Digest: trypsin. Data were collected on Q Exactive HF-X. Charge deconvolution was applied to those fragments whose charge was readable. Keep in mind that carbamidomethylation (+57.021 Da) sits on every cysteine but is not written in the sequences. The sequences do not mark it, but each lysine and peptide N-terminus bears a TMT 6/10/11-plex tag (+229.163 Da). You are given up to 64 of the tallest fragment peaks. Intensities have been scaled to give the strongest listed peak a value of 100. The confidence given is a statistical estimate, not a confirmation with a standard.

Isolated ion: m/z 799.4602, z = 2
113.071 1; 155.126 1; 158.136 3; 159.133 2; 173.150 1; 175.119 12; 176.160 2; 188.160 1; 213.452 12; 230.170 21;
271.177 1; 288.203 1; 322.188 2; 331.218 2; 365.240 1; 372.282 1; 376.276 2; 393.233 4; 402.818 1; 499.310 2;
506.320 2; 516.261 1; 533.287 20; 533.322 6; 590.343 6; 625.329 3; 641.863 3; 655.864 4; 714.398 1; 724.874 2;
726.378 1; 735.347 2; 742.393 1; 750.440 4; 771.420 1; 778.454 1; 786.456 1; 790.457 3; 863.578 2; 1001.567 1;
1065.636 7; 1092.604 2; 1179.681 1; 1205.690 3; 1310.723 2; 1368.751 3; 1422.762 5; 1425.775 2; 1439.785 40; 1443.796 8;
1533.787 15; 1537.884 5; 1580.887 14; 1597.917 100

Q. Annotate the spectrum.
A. y1 +R at 175.12, y2 +I at 288.20, y4 +NM at 533.29, y6 +SD at 735.35, y7 +K at 1092.60, y8 +L at 1205.69, b1 +Y at 393.23, b2 +L at 506.32, b3 +K at 863.58, b5 +SD at 1065.64, b5^2 at 533.32, b6 +N at 1179.68, b6^2 at 590.34, b7 +M at 1310.72, b7^2 at 655.86, y2-17 at 271.18, y4-17 at 516.26, a1 at 365.24, parent-18^2 at 790.46, parent at 1597.92, cleaved tag at 230.17

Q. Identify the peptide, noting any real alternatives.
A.
#1 YLKSDNMIR [secure, 99%]